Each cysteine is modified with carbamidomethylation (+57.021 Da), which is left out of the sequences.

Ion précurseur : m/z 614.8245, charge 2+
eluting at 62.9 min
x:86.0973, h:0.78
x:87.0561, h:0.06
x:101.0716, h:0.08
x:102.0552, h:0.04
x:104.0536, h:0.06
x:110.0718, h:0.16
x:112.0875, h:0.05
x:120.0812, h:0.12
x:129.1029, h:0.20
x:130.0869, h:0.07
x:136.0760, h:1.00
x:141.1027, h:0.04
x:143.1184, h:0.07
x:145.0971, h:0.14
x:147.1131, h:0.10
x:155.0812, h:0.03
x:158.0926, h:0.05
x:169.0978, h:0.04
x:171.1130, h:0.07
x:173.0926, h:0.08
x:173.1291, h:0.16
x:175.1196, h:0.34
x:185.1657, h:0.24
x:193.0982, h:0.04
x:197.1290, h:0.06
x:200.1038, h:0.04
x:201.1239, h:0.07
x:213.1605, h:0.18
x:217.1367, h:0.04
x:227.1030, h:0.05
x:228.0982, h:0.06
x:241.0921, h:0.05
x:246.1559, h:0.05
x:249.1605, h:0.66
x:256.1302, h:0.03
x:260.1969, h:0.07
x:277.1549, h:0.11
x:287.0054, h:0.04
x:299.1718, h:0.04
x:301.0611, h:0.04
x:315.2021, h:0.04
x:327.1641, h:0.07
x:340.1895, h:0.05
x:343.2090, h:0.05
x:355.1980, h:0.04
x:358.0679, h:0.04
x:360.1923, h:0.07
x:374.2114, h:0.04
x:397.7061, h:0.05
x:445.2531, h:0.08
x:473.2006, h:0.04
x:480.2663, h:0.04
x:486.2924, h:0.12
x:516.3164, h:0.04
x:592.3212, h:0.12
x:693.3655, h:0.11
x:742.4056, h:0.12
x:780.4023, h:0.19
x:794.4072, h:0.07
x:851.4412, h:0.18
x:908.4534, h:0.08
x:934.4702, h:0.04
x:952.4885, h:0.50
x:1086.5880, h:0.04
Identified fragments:
175.1196	y_1
246.1559	y_2
374.2114	y_3
445.2531	y_4
592.3212	y_5
693.3655	y_6
780.4023	y_7
851.4412	y_8
952.4885	y_9
277.1549	b_2
158.0926	y_1-NH3
934.4702	y_9-H2O
360.1923	b_3-H2O
249.1605	a_2
145.0971	internal-TA-CO
155.0812	internal-TA-H2O
173.0926	internal-TA
200.1038	internal-AQ
86.0973	imm(L/I)
101.0716	imm(Q)
112.0875	imm(R-NH3)
120.0812	imm(F)
136.0760	imm(Y)
Interpretation: YITASTFAQAR
Probability: 99%
Next best: none
PTMs: none; Elemental formula: C55H85N15O17; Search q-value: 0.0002; From protein: Ribonucleases P/MRP protein subunit POP1 (POP1, Q99575); Location: 101-111; Taxon: Homo sapiens; Residues whose order the peaks leave open: Y1-I2

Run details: The sample material stems from Homo sapiens. Experimental condition: treatment: bait: dsDNA with 8-oxo-riboG. Proteins were proteolysed with trypsin. For these measurements the instrument was Q Exactive and fragmentation was done by HCD.